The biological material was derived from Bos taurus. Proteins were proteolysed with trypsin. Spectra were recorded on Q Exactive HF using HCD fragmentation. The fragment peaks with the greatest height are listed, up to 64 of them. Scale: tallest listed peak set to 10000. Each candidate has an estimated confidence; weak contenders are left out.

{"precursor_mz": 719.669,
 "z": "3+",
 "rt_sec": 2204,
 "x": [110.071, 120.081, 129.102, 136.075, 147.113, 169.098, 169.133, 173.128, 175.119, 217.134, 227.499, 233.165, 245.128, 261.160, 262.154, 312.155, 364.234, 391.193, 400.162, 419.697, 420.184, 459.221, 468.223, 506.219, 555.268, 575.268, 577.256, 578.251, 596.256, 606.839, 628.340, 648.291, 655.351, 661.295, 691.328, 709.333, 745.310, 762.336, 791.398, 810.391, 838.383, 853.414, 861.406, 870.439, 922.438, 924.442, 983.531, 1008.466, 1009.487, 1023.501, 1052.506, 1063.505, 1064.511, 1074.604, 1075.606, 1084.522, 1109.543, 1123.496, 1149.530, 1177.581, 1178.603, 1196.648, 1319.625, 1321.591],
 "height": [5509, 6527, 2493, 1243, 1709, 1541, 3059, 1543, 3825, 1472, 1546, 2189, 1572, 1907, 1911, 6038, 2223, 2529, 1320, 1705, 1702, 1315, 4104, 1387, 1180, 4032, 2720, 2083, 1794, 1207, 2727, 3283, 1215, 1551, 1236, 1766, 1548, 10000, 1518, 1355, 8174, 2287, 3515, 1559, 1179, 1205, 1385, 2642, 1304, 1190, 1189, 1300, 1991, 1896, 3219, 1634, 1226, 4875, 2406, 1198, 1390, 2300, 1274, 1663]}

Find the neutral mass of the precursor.
Neutral mass: 2155.985 Da; formula: (m/z − 1.00728) × 3.

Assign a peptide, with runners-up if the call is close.
HYHASLEPVDFVNAADESR
P(correct): 99%

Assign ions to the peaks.
762.336 → y7
838.383 → b7
120.081 → imm. F
312.155 → internal-PVD
110.071 → imm. H
1123.496 → y10
468.223 → b8^2
575.268 → b10^2
175.119 → y1
861.406 → y8
648.291 → y6
577.256 → y5
1008.466 → y9
391.193 → y3
1149.530 → b10
578.251 → b5-H2O
262.154 → y2
596.256 → b5
709.333 → b6
419.697 → b7^2
745.310 → y7-NH3
506.219 → y4
810.391 → a7
459.221 → b8-H2O^2
1319.625 → y12
136.075 → imm. Y
691.328 → b6-H2O

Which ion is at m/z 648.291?
The ion y6 accounts for m/z 648.291: the last 6 residues (AADESR), charge 1+.

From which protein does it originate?
Serpin family B member 13 (SERPINB13, E1BIP8), residues 128 to 146; the same sequence is also encoded elsewhere (other genes: 1).

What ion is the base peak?
Assignment for m/z 762.336: y7, i.e. the last 7 residues (NAADESR), charge 1+.